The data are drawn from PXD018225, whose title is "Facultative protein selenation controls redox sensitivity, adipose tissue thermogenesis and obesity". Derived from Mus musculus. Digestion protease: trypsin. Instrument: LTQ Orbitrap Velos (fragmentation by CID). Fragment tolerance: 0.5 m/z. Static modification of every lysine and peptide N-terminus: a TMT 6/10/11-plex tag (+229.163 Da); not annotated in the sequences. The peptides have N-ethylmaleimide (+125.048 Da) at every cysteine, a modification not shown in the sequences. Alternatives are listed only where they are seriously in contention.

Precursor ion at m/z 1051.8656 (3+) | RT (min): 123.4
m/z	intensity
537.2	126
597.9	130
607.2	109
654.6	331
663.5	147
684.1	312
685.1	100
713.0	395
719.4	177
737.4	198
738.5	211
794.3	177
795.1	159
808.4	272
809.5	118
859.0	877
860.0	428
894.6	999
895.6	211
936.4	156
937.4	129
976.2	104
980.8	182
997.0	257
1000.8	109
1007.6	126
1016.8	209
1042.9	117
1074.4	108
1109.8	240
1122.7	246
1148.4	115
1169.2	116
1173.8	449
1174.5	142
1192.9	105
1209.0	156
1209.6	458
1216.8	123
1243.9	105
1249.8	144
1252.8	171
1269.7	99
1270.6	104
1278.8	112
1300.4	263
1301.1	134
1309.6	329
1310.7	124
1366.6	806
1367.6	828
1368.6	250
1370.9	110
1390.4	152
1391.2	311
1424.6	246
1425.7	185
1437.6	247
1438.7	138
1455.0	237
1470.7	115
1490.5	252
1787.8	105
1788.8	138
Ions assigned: 537.2 (y(4)); 737.4 (y(6)); 808.4 (y(7)); 936.4 (y(8)); 1007.6 (y(9)); 1122.7 (y(10)); 1269.7 (y(11)); 1366.6 (y(12)); 684.1 (y(12)^2+); 1437.6 (y(13)); 663.5 (b(9)^2+); 1424.6 (b(10)); 713.0 (b(10)^2+); 794.3 (b(11)^2+); 859.0 (b(12)^2+); 1787.8 (b(13)); 894.6 (b(13)^2+); 1016.8 (b(15)^2+); 1074.4 (b(16)^2+); 1109.8 (b(17)^2+); 1173.8 (b(18)^2+); 1209.6 (b(19)^2+); 1252.8 (b(20)^2+); 1309.6 (b(21)^2+); 1391.2 (b(22)^2+); 1455.0 (b(23)^2+); 1490.5 (b(24)^2+); 719.4 (y(13)^2+ or y(6)-18); 809.5 (y(7) isotope); 1367.6 (y(12) isotope); 1425.7 (b(10) isotope); 1438.7 (y(13) isotope); 1788.8 (b(13) isotope)
Proposed sequence: HVNLGFCSLVYEAPFDAQASLYQAR
Reliability: 0.99
Modified residues: only the fixed ones | Error: +5.0 ppm | Matched intensity: 67% | Bond coverage: 16 of 24 | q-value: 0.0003 | Taxon: Mus musculus | Precursor neutral mass: 3152.575 Da | Residues whose order the peaks leave open: H1-L9